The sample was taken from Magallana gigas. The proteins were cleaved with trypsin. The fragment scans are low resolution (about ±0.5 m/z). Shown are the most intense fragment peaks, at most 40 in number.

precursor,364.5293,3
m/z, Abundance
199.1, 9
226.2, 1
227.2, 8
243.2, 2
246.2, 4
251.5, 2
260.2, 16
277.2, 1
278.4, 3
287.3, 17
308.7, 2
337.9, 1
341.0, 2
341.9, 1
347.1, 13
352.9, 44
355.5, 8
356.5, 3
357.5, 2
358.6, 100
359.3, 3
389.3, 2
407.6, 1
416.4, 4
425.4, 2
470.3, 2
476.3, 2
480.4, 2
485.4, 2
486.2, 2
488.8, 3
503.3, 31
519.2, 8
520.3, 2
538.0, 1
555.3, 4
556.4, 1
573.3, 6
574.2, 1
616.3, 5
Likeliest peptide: NKFEPSELK (prob. 99%)
PTMs: none; Chemical formula: C49H78N12O16; Calculated mass: 1090.5659 Da; Bond coverage: 3 of 8; Order not shown by the fragments: N1-E4, S6-E7, L8-K9
Annotation: 260.2 y2, 476.3 y4, 573.3 y5, 287.3 y5++, 519.2 b4, 616.3 b5, 308.7 b5++, 555.3 y5-H2O, 358.6 precursor-H2O+++, 520.3 b4 M+1, 556.4 y5-H2O M+1, 574.2 y5 M+1